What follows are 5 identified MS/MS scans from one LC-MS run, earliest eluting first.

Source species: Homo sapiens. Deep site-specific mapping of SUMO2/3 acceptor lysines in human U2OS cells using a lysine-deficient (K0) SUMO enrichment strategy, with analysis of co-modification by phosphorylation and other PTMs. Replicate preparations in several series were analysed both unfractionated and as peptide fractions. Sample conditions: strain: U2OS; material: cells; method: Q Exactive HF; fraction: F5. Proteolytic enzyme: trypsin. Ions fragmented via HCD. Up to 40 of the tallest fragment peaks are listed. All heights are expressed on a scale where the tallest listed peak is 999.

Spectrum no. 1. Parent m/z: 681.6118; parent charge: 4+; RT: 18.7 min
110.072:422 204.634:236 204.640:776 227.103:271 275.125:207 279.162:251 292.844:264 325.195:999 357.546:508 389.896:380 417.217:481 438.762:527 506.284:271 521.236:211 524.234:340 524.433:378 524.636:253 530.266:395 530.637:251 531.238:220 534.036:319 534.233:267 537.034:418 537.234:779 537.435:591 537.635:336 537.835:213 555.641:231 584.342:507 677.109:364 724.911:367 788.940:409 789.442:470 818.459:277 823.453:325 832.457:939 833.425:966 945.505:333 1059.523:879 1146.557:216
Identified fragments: 506.284 = y4; 833.425 = y7; 417.217 = y7(2+); 1059.523 = y9; 530.266 = y9(2+); 1146.557 = y10; 438.762 = b8(2+); 292.844 = b8(3+); 325.195 = b9(3+); 357.546 = b10(3+); 584.342 = b11(2+); 389.896 = b11(3+); 724.911 = b14(2+); 788.940 = b15(2+); 832.457 = b16(2+); 945.505 = b18(2+); 823.453 = b16-H2O(2+); 677.109 = prec-NH3(4+); 227.103 = int PE; 110.072 = immonium H; 789.442 = b15(2+) iso1
Best candidate: RRPGAQPLPPPPPSQSPEPTEPHPR via the M+1 peak [fairly confident]

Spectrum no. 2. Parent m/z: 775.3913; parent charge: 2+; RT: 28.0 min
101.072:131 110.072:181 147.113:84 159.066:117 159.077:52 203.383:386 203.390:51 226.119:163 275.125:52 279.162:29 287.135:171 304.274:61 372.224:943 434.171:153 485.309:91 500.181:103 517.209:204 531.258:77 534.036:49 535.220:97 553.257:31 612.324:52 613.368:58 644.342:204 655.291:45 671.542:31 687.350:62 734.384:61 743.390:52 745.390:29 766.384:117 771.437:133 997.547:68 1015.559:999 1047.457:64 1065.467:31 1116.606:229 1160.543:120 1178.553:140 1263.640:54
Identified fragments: 147.113 = y1; 372.224 = y3; 485.309 = y4; 613.368 = y5; 771.437 = y7; 1015.559 = y9; 1116.606 = y10; 1263.640 = y11; 159.077 = b2; 287.135 = b3; 434.171 = b4; 535.220 = b5; 1065.467 = b10; 1178.553 = b11; 997.547 = y9-H2O; 687.350 = y12-H2O(2+); 517.209 = b5-H2O; 1047.457 = b10-H2O; 1160.543 = b11-H2O; 743.390 = prec-CH4SO(2+); 766.384 = prec-H2O(2+); 226.119 = int PQ; 531.258 = int PFGTQ; 644.342 = int PFGTQI; 101.072 = immonium Q
Best candidate: TGQM(+15.99)TPFGTQIPQK [confident]

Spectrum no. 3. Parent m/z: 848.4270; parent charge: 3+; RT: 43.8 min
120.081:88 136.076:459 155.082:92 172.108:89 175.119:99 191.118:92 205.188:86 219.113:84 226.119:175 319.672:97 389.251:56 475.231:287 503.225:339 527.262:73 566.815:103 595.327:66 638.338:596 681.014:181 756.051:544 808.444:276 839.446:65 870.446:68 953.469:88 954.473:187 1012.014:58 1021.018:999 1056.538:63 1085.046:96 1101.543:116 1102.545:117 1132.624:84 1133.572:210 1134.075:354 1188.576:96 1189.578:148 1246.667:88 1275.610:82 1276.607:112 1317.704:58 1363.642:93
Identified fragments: 175.119 = y1; 638.338 = y6; 319.672 = y6(2+); 808.444 = y8; 1132.624 = y12; 566.815 = y12(2+); 595.327 = y13(2+); 1246.667 = y14; 1317.704 = y15; 870.446 = y19(2+); 1021.018 = y22(2+); 1056.538 = y23(2+); 1085.046 = y24(2+); 1133.572 = y25(2+); 756.051 = y25(3+); 503.225 = b6; 1012.014 = y22-H2O(2+); 475.231 = a6; 155.082 = int PG; 226.119 = int PGA; 527.262 = int PGAPGF; 120.081 = immonium F; 136.076 = immonium Y; 1134.075 = y25(2+) iso1
Best candidate: GGYPGAPGFTTGYAGGPGGLGLPSHAAR [fairly confident]

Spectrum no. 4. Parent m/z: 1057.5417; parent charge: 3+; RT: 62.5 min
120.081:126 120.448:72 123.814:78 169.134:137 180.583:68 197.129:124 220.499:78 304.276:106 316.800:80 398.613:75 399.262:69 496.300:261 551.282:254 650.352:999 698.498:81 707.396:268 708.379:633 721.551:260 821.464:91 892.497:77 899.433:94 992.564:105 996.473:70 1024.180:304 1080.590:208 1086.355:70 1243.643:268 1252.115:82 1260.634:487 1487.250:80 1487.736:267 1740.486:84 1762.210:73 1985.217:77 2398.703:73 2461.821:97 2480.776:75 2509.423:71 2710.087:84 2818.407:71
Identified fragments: 496.300 = y4; 708.379 = y6; 821.464 = y7; 892.497 = y8; 1080.590 = y10; 1243.643 = y11; 1487.736 = y28(2+); 197.129 = b2; 650.352 = b6; 1252.115 = y24-H2O(2+); 169.134 = a2; 551.282 = int PPQDL; 120.081 = immonium F
Best candidate: VPPQDLPPTATSSSMASFLYSTALPN(+0.98)HAIR [fairly confident]

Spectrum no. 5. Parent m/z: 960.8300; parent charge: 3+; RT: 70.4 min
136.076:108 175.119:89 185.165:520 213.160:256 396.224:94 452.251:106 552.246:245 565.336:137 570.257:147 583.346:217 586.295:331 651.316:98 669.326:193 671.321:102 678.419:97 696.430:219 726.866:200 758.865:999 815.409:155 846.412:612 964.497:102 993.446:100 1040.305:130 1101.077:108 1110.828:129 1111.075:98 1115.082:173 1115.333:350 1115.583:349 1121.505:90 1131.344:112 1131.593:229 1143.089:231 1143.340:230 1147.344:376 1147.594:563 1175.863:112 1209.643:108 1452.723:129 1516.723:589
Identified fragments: 175.119 = y1; 586.295 = y5; 846.412 = y7; 993.446 = y8; 1121.505 = y9; 1516.723 = y13; 758.865 = y13(2+); 815.409 = y14(2+); 570.257 = b5; 669.326 = b6; 1452.723 = y13-CH4SO; 726.866 = y13-CH4SO(2+); 1147.594 = y21-NH3(2+); 552.246 = b5-H2O; 651.316 = b6-H2O; 396.224 = int PGIQ; 583.346 = int PSLATL; 671.321 = int PGIQQM(+15.99); 136.076 = immonium Y
Best candidate: VSYYGVPSLATLIPGIQQM(+15.99)PYPQGER [fairly confident]